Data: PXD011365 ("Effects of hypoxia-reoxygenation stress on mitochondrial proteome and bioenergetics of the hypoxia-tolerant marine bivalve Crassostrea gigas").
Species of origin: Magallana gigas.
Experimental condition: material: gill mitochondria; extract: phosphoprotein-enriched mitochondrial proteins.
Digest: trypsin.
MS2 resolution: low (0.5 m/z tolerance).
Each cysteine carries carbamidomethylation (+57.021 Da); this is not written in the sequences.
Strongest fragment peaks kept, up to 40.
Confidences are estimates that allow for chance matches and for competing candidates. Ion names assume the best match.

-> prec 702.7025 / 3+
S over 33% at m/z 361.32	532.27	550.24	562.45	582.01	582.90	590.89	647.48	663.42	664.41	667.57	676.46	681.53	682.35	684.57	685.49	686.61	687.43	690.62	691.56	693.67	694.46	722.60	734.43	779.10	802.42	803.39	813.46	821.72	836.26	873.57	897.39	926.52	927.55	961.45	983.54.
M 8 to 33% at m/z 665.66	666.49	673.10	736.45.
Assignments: 550.24 -> y4; 663.42 -> y5 +L; 734.43 -> y6 +A; 897.39 -> y7 +Y; 562.45 -> y9^2 +PE; 590.89 -> y10^2 +G; 647.48 -> y11^2 +L; 813.46 -> b7; 926.52 -> b8 +L; 983.54 -> b9 +G; 722.60 -> b13^2; 779.10 -> b14^2 +L; 836.26 -> b15^2 +N; 664.41 -> y5+i; 927.55 -> b8+i
Candidates:
#1 TKLEEVLLGPEYALNTCR, probability 90%
Modifications: only the fixed ones
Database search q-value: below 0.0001